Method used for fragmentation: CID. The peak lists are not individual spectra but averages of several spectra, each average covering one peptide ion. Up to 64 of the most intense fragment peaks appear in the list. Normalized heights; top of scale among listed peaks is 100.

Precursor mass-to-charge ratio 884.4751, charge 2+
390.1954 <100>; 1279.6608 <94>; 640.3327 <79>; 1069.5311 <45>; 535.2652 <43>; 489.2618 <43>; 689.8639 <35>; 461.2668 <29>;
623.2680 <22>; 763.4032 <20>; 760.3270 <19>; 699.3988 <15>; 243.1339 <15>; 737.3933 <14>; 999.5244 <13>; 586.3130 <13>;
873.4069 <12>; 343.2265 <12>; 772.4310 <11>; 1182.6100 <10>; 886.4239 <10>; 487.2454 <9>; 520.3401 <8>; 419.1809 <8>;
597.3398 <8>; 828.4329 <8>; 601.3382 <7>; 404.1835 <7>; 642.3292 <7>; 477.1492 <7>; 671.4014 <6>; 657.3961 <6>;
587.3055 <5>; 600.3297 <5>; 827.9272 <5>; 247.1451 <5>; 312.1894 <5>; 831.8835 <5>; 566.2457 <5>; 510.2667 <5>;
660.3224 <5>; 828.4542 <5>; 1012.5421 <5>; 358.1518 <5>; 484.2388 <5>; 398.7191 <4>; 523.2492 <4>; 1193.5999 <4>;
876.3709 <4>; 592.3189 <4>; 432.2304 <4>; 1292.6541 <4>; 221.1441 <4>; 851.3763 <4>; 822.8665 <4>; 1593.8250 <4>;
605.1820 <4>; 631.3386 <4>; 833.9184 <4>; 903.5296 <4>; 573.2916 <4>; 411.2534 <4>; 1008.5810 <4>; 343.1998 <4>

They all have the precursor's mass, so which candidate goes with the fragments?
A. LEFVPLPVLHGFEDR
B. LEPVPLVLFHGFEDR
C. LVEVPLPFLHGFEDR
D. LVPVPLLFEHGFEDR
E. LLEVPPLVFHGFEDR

Final answer: A, LEFVPLPVLHGFEDR.

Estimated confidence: confident
Fragment matches: b3 = 390.1954, y11 = 1279.6608, y11²⁺ = 640.3327, y9 = 1069.5311, y9²⁺ = 535.2652, b4 = 489.2618, y12²⁺ = 689.8639, a4 = 461.2668, y5 = 623.2680, y13²⁺ = 763.4032, y6 = 760.3270, b6 = 699.3988, b2 = 243.1339, b5 = 586.3130, y7 = 873.4069, y10 = 1182.6100, int(PLPVL) = 520.3401, y3 = 419.1809, y14²⁺ 13C = 828.4329, a6 = 671.4014, int(PLPVLH) = 657.3961, y14²⁺ = 827.9272, y4 = 566.2457, b14 = 1593.8250, y11-H2O²⁺ = 631.3386, b9 = 1008.5810